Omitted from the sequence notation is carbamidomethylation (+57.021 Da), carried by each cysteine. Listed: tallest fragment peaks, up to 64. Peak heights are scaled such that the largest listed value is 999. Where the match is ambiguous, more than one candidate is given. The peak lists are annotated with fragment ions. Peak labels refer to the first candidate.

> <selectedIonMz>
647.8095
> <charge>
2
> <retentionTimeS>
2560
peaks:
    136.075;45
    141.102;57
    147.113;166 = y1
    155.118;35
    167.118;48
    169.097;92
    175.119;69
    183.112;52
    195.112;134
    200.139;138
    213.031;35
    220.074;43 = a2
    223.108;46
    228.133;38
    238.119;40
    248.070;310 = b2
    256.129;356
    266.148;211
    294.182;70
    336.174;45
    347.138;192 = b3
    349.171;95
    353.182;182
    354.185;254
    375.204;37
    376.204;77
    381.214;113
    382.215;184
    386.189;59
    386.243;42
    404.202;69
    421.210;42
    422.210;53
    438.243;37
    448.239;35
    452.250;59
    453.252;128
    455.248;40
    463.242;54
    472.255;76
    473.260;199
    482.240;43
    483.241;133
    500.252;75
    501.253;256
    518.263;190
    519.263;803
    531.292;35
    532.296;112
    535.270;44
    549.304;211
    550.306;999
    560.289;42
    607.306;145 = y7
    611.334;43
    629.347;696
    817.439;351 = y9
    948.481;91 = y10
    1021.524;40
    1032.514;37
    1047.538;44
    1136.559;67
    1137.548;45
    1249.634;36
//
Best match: SCVMPISGTAGSK (prob. 99%)
Mods: only the fixed ones | Molecular formula: C52H91N15O19S2 | Mass error: -1.0 ppm | Matched intensity: 15% | Bonds covered: 5 of 12 | From protein: Isoquinoline 1-oxidoreductase subunit alpha (iorA, Q1LQU6) | Location: 57-69 | Species: Cupriavidus metallidurans

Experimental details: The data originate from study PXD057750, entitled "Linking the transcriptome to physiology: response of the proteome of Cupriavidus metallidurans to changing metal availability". This sample is of Cupriavidus metallidurans CH34 origin. Cupriavidus metallidurans CH34 and its plasmid-free derivative AE104 were challenged with a toxic metal mix or starved of metals with EDTA and compared with untreated controls. Label-free bottom-up proteomics measured the proteome changes after 3 hours (1.5 cell duplications), in soluble and membrane fractions. Recorded for this sample: medium: Tris-buffered mineral salt medium with sodium gluconate. The proteins had been digested by trypsin. Fragmentation by HCD; spectra measured on Orbitrap Exploris 480.